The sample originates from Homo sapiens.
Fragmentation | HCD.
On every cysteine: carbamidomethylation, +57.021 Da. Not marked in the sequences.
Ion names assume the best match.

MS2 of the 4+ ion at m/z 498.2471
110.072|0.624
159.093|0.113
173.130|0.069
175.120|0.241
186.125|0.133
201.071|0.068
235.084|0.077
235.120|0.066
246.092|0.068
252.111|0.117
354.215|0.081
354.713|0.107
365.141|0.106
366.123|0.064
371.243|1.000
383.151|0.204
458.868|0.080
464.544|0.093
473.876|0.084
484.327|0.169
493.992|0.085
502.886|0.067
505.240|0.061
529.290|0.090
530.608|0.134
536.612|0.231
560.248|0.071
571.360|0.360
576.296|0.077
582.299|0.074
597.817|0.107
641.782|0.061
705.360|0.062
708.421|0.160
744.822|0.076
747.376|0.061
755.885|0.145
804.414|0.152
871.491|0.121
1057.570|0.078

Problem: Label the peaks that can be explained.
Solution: 175.120: y1 +R, 371.243: y3 +PV, 186.125: y3++, 484.327: y4 +L, 571.360: y5 +S, 708.421: y6 +H, 354.713: y6++, 871.491: y7 +Y, 1057.570: y8 +W, 529.290: y8++, 597.817: y9++ +H, 705.360: y11++ +NT, 755.885: y12++ +T, 804.414: y13++ +P, 536.612: y13+++, 582.299: y14+++ +H, 246.092: b2 +MN, 383.151: b3 +H, 560.248: b9++, 641.782: b10++ +Y, 473.876: b11+++ +H, 502.886: b12+++ +S, 354.215: y3-NH3, 747.376: y12-NH3++, 365.141: b3-H2O, 366.123: b3-NH3, 744.822: b12-H2O++, 493.992: parent-NH3++++, 235.120: int. HP, 252.111: int. NH, 110.072: imm(H), 159.093: imm(W)

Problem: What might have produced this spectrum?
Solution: MNHPTNTHWYHSLPVR
Chance of being right: 0.99

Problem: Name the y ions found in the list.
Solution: y1, y3, y4, y5, y6, y7, y8, y9, y11, y12, y13 and y14.

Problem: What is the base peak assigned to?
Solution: m/z: 371.243 | Ion: y3 | Description: the last 3 residues (PVR), charge 1+

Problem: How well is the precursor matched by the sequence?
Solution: The error is +8.3 ppm relative to the theoretical m/z of 498.2430.

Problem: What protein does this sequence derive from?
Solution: DNA oxidative demethylase ALKBH2 (ALKBH2, Q6NS38), residues 226 to 241.